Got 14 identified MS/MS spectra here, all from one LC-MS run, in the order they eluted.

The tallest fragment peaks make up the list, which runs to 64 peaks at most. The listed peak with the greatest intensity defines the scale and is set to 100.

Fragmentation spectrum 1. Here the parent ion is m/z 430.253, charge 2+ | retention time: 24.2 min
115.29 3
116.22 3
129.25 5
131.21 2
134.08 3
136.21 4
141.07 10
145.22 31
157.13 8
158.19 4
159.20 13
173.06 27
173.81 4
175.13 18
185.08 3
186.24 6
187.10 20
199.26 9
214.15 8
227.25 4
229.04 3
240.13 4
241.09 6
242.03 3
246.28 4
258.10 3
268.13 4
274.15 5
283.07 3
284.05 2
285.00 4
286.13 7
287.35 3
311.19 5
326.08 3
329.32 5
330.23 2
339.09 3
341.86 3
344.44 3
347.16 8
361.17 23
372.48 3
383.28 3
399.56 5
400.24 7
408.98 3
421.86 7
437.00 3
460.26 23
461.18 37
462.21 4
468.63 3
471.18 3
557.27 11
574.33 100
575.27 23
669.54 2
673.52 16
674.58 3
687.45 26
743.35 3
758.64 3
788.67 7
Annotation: 145.22: a2, 157.13: y1-H2O, 173.06: b2, 175.13: y1, 246.28: y2, 258.10: a3, 268.13: b3-H2O, 286.13: b3, 347.16: y3, 461.18: y4, 462.21: y4 isotope, 557.27: y5-NH3, 574.33: y5, 575.27: y5 isotope, 687.45: y6
Best candidate: TAILNTAR - 99%
Cleavages seen: 6 of 7
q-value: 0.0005

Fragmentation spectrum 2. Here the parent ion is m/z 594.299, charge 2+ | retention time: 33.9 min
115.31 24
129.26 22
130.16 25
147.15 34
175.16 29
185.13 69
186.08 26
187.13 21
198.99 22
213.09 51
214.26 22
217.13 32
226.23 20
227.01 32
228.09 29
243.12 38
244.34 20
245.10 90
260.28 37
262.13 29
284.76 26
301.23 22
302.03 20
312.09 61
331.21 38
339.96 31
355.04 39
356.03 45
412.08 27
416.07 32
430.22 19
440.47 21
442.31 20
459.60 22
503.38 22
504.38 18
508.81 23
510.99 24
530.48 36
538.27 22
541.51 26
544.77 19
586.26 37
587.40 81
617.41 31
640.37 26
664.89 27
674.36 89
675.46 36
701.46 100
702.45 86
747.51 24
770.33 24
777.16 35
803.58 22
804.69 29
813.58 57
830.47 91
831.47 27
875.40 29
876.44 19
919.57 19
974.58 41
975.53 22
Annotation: 130.16: y1-NH3, 147.15: y1, 217.13: a2, 227.01: b2-H2O, 245.10: b2, 260.28: y2, 331.21: y3, 416.07: y8 2+, 442.31: y4-NH3, 530.48: y5, 587.40: y6, 640.37: b6-H2O, 701.46: y7, 830.47: y8, 831.47: y8 isotope
Best candidate: EDIENGAQALK - 99%
Cleavages seen: 8 of 10
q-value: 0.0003

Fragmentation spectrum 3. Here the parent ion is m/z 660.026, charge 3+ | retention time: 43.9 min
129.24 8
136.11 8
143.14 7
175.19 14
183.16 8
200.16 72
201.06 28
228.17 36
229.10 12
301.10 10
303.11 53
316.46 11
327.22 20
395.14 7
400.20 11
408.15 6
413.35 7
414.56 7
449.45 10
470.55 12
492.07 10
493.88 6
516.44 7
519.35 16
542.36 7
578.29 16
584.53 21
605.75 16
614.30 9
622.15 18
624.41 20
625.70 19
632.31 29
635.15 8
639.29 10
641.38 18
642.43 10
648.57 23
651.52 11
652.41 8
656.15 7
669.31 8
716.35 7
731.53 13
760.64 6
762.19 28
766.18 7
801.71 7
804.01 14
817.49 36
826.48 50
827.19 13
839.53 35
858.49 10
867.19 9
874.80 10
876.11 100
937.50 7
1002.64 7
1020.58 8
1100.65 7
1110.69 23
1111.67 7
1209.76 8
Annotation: 136.11: imm. Y, 175.19: y1, 200.16: a2, 228.17: b2, 303.11: y2, 327.22: b3, 400.20: y3-H2O, 519.35: y4, 584.53: y15 3+, 605.75: y10 2+, 622.15: y16 3+, 624.41: b11 2+ or b6-NH3, 632.31: y5, 641.38: b6, 669.31: y11 2+, 731.53: y6, 762.19: y13 2+, 817.49: y14-H2O 2+, 826.48: y14 2+, 867.19: y15-H2O 2+, 876.11: y15 2+, 937.50: b9-H2O, 1100.65: b10-H2O, 1110.69: y9, 1111.67: y9 isotope, 1209.76: y10
Best candidate: NLVEGQKVSYEVLTDKR - 99%
Cleavages seen: 12 of 16
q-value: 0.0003

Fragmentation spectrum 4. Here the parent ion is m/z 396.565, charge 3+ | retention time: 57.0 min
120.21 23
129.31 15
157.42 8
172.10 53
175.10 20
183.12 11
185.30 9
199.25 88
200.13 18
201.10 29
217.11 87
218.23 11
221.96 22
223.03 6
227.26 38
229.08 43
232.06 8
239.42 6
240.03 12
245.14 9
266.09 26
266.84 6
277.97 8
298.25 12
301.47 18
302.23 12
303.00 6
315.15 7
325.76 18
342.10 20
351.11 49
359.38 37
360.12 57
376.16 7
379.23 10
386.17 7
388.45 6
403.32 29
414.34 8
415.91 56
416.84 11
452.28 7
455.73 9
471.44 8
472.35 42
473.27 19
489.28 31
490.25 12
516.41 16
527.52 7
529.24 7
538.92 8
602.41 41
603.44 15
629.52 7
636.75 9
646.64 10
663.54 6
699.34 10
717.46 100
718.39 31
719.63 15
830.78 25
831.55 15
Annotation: 175.10: y1, 217.11: a2, 232.06: y2, 240.03: y6 3+, 245.14: b2, 359.38: y6 2+, 360.12: y3, 415.91: y7 2+, 472.35: y8 2+, 489.28: y4, 490.25: y4 isotope, 602.41: y5, 603.44: y5 isotope, 699.34: b6, 717.46: y6, 718.39: y6 isotope
Best candidate: MLLIDLEKGR - 99%
Cleavages seen: 8 of 9
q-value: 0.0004

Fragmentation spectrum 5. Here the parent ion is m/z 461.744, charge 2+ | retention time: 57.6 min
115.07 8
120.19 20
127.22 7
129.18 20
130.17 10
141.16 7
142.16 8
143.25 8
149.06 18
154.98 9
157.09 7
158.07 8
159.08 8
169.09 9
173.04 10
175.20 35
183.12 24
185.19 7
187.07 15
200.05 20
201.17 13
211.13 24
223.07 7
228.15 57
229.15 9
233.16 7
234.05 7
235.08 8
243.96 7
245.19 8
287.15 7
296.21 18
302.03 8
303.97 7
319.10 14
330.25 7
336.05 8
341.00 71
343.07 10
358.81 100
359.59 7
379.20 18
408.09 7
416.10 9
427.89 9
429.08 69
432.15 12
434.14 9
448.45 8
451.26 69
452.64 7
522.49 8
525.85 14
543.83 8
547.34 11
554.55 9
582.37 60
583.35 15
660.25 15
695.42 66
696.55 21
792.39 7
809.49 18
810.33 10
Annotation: 120.19: imm. F, 157.09: y1-H2O, 158.07: y1-NH3, 175.20: y1, 211.13: b2-NH3, 228.15: b2, 287.15: y2-NH3, 451.26: y3, 582.37: y4, 583.35: y4 isotope, 695.42: y5, 696.55: y5 isotope, 792.39: y6-NH3, 809.49: y6, 810.33: y6 isotope
Best candidate: LNLMFER - 99%
Cleavages seen: 5 of 6
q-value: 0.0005

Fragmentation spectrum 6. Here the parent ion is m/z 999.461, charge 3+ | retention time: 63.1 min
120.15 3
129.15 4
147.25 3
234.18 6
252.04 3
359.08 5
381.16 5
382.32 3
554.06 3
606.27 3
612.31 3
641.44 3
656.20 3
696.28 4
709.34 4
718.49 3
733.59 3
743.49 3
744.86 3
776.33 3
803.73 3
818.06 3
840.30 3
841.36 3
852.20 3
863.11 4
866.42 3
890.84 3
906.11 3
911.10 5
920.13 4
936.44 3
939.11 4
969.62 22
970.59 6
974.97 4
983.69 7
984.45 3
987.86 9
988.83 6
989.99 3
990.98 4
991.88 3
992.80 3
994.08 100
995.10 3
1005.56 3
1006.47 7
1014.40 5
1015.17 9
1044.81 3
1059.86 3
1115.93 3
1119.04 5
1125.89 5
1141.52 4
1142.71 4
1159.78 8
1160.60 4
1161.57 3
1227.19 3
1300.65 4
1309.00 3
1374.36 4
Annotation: 120.15: imm. F, 129.15: y1-H2O, 147.25: y1, 234.18: y2, 381.16: y3, 743.49: y7, 776.33: y14 2+, 969.62: y9, 970.59: y9 isotope, 1044.81: b8, 1142.71: b9-NH3, 1159.78: b9, 1160.60: b9 isotope
Best candidate: QRELLQEFDQSASDENHPESAGFFSK - 90%
Cleavages seen: 8 of 25
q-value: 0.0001

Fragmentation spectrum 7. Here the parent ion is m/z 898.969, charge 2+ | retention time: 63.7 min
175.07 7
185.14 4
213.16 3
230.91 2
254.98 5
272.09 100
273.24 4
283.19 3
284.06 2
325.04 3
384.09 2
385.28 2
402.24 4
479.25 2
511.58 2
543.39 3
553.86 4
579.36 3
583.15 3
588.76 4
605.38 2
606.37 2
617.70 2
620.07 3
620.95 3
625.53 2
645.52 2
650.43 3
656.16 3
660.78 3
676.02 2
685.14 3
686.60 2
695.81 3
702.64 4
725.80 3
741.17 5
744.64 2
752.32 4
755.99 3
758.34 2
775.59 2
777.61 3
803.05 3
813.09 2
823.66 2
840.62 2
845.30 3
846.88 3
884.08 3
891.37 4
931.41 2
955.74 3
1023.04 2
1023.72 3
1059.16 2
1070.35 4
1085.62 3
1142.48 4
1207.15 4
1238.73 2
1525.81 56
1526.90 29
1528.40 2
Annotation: 175.07: y1, 272.09: y2, 385.28: b4, 543.39: y4, 650.43: y11 2+, 752.32: y6-NH3, 1525.81: b14, 1526.90: b14 isotope
Best candidate: SAEPLNLFGVPERDPR - 90%
Cleavages seen: 5 of 15
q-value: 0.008

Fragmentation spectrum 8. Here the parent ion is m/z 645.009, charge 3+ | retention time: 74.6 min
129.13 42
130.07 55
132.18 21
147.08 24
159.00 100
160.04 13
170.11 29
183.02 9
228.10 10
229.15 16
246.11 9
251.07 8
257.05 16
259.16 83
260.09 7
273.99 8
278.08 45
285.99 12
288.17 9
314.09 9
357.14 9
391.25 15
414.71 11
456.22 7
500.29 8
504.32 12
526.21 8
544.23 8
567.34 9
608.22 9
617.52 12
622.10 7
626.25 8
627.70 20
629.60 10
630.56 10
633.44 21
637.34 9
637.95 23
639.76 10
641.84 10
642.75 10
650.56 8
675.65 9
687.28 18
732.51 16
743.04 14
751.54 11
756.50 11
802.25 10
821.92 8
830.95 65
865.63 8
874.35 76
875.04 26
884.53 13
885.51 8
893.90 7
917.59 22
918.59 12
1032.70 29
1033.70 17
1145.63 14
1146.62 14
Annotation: 129.13: y1-H2O, 130.07: y1-NH3, 147.08: y1, 159.00: imm. W, 246.11: a2, 273.99: b2, 278.08: y2, 391.25: y3, 504.32: y4, 544.23: b5-NH3, 617.52: y5, 637.34: y11 2+, 687.28: y12 2+, 732.51: y6, 751.54: y13 2+, 802.25: y14 2+, 874.35: y16 2+, 893.90: b16 2+, 917.59: y8, 918.59: y8 isotope, 1032.70: y9, 1033.70: y9 isotope, 1145.63: y10
Best candidate: WSGTEVKIDGQDLLIMK - 99%
Cleavages seen: 15 of 16
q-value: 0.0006

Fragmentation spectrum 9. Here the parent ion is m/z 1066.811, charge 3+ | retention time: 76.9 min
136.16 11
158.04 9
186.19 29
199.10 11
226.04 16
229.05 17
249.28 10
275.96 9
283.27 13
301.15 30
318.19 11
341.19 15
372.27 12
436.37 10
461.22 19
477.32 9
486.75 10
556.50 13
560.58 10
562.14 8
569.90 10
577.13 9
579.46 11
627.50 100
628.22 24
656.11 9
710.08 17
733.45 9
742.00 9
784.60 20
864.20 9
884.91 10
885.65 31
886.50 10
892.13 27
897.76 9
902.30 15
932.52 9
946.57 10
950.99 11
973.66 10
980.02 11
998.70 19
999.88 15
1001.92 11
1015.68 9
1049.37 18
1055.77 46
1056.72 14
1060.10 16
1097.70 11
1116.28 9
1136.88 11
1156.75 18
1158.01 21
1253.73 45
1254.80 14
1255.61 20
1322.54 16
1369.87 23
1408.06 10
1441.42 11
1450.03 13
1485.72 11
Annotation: 136.16: imm. Y, 158.04: a2, 186.19: b2, 283.27: y3-H2O or b3-H2O, 301.15: y3 or b3, 372.27: y4, 461.22: b4, 556.50: y6, 627.50: y13 2+, 784.60: y8, 885.65: y9, 886.50: y9 isotope, 892.13: b15 2+, 932.52: b8-H2O, 973.66: b16 2+, 998.70: y10, 999.88: y10 isotope, 1055.77: y11, 1056.72: y11 isotope, 1116.28: y21-H2O 2+, 1156.75: y12, 1253.73: y13, 1254.80: y13 isotope, 1322.54: b23 2+, 1369.87: y25 2+, 1450.03: y26 2+ or b26 2+
Best candidate: NADC(+57.02)PQYTDHC(+57.02)FTGDYPTGLTDLAIAGPK - 90%
Cleavages seen: 11 of 28
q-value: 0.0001

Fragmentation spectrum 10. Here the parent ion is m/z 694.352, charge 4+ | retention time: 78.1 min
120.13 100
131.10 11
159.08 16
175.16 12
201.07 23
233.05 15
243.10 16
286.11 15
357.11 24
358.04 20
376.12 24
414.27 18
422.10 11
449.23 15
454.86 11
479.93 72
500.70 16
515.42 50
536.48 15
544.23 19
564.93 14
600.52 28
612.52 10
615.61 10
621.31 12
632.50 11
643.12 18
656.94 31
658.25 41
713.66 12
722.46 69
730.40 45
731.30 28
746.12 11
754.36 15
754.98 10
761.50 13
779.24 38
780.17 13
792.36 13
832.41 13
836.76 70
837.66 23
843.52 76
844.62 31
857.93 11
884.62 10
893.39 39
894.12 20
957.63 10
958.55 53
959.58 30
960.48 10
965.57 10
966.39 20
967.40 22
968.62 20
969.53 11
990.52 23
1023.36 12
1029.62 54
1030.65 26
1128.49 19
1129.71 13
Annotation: 120.13: imm. F, 131.10: a2, 159.08: b2, 175.16: y1, 479.93: y8 2+, 515.42: y9 2+, 564.93: y10 2+, 600.52: y11 2+, 722.46: y13 2+, 730.40: b8, 779.24: y14 2+, 836.76: y15 2+, 843.52: b9, 844.62: b9 isotope, 893.39: y16 2+, 957.63: b19 2+ or y17-H2O 2+, 958.55: y8, 959.58: y8 isotope, 966.39: y17 2+, 990.52: b10, 1023.36: y18 2+, 1029.62: y9, 1030.65: y9 isotope, 1128.49: y10
Best candidate: SAASKADVIFLDLEDAVAPDDKEQAR - 99%
Cleavages seen: 12 of 25
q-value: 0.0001

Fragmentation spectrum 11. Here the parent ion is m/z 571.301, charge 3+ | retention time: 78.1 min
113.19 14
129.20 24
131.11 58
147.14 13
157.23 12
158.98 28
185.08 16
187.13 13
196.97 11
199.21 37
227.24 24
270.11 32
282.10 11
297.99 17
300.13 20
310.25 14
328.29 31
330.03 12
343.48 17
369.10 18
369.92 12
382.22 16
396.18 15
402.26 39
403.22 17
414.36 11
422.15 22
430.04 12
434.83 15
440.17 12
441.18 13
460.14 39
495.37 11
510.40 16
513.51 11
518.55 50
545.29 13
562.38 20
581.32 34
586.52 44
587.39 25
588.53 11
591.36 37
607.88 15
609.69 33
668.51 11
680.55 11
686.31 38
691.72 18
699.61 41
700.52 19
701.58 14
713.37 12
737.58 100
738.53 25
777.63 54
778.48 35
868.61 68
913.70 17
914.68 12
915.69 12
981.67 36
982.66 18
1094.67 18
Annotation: 129.20: y1-H2O, 131.11: a2, 147.14: y1, 158.98: b2, 328.29: y9 3+, 434.83: y8 2+, 440.17: b5-H2O, 510.40: y4, 581.32: y5, 680.55: y6, 713.37: b7-H2O, 737.58: y7, 738.53: y7 isotope, 777.63: y14 2+, 868.61: y8, 981.67: y9, 982.66: y9 isotope, 1094.67: y10
Best candidate: GTPSDC(+57.02)IIMGVAHILK - 99%
Cleavages seen: 9 of 15
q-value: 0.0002

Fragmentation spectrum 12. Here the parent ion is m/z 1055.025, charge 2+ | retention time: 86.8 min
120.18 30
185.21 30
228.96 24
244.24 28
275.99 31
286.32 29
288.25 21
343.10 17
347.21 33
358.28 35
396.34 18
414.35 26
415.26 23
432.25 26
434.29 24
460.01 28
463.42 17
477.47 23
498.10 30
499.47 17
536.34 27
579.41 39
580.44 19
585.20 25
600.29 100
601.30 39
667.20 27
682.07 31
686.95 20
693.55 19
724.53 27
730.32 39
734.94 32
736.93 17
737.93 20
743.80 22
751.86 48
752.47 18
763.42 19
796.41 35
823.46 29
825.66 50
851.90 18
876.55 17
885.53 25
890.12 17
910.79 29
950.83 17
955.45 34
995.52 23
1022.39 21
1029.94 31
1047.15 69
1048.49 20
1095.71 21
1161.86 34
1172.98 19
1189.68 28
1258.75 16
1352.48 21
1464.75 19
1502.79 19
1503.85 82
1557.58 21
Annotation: 120.18: imm. F, 185.21: b2, 228.96: y2-NH3, 432.25: a5, 460.01: b5, 600.29: y6, 601.30: y6 isotope, 751.86: y15 2+, 825.66: y16 2+, 876.55: y8, 1047.15: y10, 1502.79: y15
Best candidate: ALAGFFPGSTIGNFEPGEAAR - 90%
Cleavages seen: 6 of 20
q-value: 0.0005

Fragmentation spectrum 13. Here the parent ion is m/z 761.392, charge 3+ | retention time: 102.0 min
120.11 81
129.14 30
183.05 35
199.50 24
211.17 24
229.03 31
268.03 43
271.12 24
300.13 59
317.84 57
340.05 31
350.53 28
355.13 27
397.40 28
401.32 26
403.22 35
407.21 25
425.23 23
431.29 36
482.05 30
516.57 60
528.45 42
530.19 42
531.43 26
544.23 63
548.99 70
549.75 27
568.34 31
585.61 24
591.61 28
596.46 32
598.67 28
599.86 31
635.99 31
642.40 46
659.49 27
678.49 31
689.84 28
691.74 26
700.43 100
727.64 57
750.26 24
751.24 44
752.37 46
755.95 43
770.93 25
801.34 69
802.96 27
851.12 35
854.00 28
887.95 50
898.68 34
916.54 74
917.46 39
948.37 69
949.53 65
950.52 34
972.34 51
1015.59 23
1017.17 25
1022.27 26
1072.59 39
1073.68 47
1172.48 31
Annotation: 211.17: b2-H2O, 300.13: b3, 401.32: y7 2+, 431.29: b4, 544.23: b5, 700.43: y6, 755.95: y14 2+, 801.34: y7, 916.54: y8, 917.46: y8 isotope, 1015.59: y9, 1072.59: y10
Best candidate: IDAMIVEDLPLGVDTPADLER - 99%
Cleavages seen: 9 of 20
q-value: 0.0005

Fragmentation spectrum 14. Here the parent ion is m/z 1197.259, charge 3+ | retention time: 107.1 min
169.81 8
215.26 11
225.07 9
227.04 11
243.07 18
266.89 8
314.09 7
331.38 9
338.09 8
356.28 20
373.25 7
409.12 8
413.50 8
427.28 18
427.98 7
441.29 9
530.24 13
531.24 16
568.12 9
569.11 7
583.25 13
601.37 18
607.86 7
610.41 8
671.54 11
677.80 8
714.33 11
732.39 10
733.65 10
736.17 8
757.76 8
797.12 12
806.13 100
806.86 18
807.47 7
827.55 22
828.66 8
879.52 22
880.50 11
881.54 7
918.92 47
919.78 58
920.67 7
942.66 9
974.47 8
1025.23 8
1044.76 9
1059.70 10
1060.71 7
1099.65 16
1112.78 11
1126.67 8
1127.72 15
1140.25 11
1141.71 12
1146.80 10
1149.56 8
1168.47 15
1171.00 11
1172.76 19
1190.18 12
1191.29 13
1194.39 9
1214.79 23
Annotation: 215.26: a2, 225.07: b2-H2O, 243.07: b2, 331.38: y3, 356.28: b3, 427.28: b4, 671.54: b6 or b14 2+, 732.39: y7, 806.13: y15 2+, 827.55: b8, 828.66: b8 isotope, 879.52: y8, 880.50: y8 isotope, 918.92: y17 2+, 1126.67: b11, 1168.47: y11, 1191.29: prec-H2O 3+
Best candidate: ELLAPFGVEAVSAGELGLPEPDETGTMFSENAAIK - 90%
Cleavages seen: 11 of 34
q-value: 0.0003

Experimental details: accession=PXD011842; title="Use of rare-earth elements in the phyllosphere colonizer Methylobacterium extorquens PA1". The sample comes from Methylorubrum extorquens PA1. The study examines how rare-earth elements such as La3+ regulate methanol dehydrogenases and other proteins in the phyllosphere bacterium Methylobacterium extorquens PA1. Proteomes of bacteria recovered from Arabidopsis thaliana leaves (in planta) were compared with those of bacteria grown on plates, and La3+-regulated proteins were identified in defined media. Experimental condition: strain: PA1; material: bacterial cells. Peptides were generated by digestion with trypsin. These are HCD spectra acquired on Orbitrap Fusion. Fragment masses are of low resolution, good to about 0.5 m/z.